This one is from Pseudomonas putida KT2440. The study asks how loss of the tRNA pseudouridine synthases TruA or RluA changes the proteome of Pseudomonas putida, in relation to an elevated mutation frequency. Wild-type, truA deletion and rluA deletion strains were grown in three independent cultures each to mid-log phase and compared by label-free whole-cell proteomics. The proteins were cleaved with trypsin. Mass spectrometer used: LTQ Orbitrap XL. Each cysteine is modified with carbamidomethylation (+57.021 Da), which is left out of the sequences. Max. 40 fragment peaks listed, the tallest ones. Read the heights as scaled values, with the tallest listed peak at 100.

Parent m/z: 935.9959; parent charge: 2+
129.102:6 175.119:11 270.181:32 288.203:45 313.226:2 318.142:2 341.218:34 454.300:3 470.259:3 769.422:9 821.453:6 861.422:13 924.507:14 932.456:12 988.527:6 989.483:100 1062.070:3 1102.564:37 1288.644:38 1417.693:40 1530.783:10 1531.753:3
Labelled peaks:
175.119,y1
288.203,y2
861.422,y7
932.456,y8
989.483,y9
1102.564,y10
1288.644,y11
1417.693,y12
1530.783,y13
270.181,b3
341.218,b4
454.300,b5
769.422,b7
129.102,a2
313.226,a4
Assignment: GVLAIEWLGACQGLDLR [secure, 99%]
Precursor error: +0.1 ppm
Intensity explained: 92%
Backbone bonds with an ion: 10 of 16
Source protein: Histidine ammonia-lyase (hutH, Q88CZ7)
Protein positions: 437-453
Precursor neutral mass: 1869.977 Da